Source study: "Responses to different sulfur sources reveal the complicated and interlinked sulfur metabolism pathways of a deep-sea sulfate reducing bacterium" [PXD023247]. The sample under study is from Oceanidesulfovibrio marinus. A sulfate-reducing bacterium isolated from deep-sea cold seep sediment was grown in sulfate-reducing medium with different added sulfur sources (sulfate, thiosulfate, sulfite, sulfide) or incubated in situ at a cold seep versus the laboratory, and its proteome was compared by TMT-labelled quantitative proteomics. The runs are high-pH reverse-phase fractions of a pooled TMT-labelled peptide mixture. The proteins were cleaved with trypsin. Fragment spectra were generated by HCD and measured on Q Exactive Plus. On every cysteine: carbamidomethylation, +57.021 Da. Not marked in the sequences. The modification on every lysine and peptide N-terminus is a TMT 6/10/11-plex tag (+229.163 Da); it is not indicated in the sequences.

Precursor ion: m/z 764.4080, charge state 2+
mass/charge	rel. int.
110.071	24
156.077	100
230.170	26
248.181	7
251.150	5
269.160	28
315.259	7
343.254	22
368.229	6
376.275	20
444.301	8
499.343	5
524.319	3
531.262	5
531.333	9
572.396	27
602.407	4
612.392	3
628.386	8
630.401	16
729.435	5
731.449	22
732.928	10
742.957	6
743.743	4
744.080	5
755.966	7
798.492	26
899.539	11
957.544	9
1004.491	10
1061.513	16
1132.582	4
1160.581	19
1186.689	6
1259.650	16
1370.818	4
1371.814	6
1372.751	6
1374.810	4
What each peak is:
  156.077 y1
  269.160 y2
  368.229 y3
  524.319 y5
  343.254 b1
  499.343 b3
  628.386 b4
  729.435 b5
  1004.491 b7
  1061.513 b8
  1160.581 b9
  1259.650 b10
  251.150 y2-H2O
  315.259 a1
  1132.582 a9
  110.071 immonium H
  230.170 whole tag
Best candidate: LGVETCDGVVIH
Confidence in the match: 99%
PTMs: only the fixed ones
Formula: C63[13C]4H111N16[15N]O21S
Calculated mass: 1526.7966 Da
Precursor mass error: +3.2 ppm
Intensity explained: 57%
Protein's organism: Oceanidesulfovibrio marinus
Precursor neutral mass: 1526.801 Da
Specificity: one end was not made by the enzyme
Order not shown by the fragments: G2-V3, C6-D7